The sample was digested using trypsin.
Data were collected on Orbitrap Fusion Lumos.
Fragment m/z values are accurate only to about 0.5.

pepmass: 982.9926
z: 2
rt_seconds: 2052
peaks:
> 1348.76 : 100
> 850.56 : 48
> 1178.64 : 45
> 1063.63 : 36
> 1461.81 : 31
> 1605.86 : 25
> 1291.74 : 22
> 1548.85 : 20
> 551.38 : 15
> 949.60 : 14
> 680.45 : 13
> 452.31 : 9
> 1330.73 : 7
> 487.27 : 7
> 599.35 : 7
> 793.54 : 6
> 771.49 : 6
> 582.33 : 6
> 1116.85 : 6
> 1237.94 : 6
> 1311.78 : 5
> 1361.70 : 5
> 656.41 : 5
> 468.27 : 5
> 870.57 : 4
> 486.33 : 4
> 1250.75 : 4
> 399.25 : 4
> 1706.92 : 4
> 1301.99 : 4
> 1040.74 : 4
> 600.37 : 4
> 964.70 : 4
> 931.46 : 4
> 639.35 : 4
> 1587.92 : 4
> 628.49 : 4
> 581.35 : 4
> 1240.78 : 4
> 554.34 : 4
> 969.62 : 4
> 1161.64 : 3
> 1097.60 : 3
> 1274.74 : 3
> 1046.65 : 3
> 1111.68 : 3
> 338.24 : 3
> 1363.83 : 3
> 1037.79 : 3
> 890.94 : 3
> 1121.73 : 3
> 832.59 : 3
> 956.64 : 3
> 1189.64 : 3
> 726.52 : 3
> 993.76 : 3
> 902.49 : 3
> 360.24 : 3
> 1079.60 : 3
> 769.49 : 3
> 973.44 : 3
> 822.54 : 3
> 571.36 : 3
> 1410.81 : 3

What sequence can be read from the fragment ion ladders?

Converting the precursor at m/z 982.9926 (2+) to neutral mass gives 1963.971 Da.

y ions in order from the C-terminus, measured from water plus a proton (19.018):
y2 338.24: +319.22 = a gap, perhaps R + Y
y3 452.31: +114.07 = N
y4 551.38: +99.07 = V
y5 680.45: +129.07 = E
y6 793.54: +113.09 = L/I
y7 850.56: +57.02 = G
y8 949.60: +99.04 = V
y9 1063.63: +114.03 = N
y10 1178.64: +115.01 = D
y11 1291.74: +113.10 = L/I
y12 1348.76: +57.02 = G
y13 1461.81: +113.05 = L/I
y14 1548.85: +87.04 = S
y15 1605.86: +57.01 = G
y16 1706.92: +101.06 = T
Intact peptide (MH+) less the final y ion: 258.06 = tentatively E + E

b series, read from the N-terminus, beginning at a proton (1.007):
b? 360.24: +359.23 = a gap, left open
b? 902.49: +542.25 = a gap, left open

From these steps alone: <gap 258.06>TGSLGLDNVGLEVN<gap 319.22>. Each L may be isoleucine.

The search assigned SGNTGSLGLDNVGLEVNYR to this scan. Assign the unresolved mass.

258.06: SGN, 258.096 by calculation
319.22: YR, 319.164 by calculation
Calculated mass 1963.960 Da; observed 1963.971 Da.

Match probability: 0.90
Matched peaks: 338.24 (y2), 452.31 (y3), 551.38 (y4), 680.45 (y5), 793.54 (y6), 850.56 (y7), 949.60 (y8), 1063.63 (y9), 1178.64 (y10), 1291.74 (y11), 1348.76 (y12), 1461.81 (y13), 1548.85 (y14), 1605.86 (y15), 1706.92 (y16), 360.24 (b4), 902.49 (b10), 832.59 (y7-H2O), 1046.65 (y9-NH3), 1161.64 (y10-NH3), 1274.74 (y11-NH3), 1330.73 (y12-H2O), 1587.92 (y15-H2O), 399.25 (b5-H2O), 486.33 (b6-H2O), 487.27 (b6-NH3), 599.35 (b7-H2O), 656.41 (b8-H2O), 769.49 (b9-H2O), 1097.60 (b12-H2O)